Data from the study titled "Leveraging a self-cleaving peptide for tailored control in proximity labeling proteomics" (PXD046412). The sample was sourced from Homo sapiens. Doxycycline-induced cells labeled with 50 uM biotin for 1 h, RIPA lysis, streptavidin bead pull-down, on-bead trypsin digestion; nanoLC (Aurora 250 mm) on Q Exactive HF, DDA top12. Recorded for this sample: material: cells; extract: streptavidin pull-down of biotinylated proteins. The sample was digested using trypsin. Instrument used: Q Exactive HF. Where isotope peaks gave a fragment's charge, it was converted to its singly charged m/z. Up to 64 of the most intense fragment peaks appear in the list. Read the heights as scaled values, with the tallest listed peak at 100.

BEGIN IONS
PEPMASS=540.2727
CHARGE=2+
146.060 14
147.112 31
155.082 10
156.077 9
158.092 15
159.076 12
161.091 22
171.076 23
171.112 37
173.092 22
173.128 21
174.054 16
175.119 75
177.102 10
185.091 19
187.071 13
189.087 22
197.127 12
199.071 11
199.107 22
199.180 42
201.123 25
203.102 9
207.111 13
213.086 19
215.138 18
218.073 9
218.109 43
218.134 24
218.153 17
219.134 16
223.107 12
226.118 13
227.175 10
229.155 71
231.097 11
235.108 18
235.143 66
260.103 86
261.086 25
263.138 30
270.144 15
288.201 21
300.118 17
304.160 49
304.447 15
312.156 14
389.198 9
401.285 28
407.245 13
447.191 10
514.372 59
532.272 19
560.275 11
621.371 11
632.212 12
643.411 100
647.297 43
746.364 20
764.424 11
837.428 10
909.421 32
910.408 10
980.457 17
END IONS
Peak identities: 175.119 [y1] | 304.160 [y2] | 532.272 [y4] | 647.297 [y5] | 746.364 [y6] | 909.421 [y7] | 980.457 [y8] | 171.112 [b2] | 158.092 [y1-NH3]
Sequence: VAYVDLDER
Probability: 0.99
Formula: C47H74N12O17
Cleavages seen: 7 of 8
Source protein: Heterogeneous nuclear ribonucleoprotein R (HNRNPR, O43390)
Organism: Homo sapiens
Neutral mass: 1078.531 Da
Stretches of unproven order: L6-D7